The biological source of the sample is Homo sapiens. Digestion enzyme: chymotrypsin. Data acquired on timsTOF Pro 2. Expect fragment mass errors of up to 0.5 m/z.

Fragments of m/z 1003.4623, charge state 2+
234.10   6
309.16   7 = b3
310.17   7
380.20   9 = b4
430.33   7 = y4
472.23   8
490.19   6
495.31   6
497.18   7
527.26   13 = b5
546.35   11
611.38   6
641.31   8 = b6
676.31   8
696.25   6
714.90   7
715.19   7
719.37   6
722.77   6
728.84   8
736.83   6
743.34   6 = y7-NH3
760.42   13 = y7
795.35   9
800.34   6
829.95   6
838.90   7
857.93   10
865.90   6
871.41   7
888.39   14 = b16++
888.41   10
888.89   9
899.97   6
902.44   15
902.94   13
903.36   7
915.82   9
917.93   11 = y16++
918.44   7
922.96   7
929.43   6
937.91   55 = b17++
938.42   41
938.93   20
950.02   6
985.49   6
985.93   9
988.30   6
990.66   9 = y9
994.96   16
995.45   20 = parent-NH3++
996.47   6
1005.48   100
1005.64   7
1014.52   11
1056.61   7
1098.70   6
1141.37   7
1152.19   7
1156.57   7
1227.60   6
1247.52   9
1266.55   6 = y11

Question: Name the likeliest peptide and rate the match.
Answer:
* NGHAFNVEFDDSQDKAVL - almost certain, 99%

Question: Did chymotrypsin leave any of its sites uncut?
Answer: n = 2; after F5 and F9.

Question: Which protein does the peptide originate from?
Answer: Carbonic anhydrase 2 (CA2, P00918), residues 62 to 79.

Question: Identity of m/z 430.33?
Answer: The peak at m/z 430.33 belongs to y4, i.e. the last 4 residues (KAVL), charge 1+.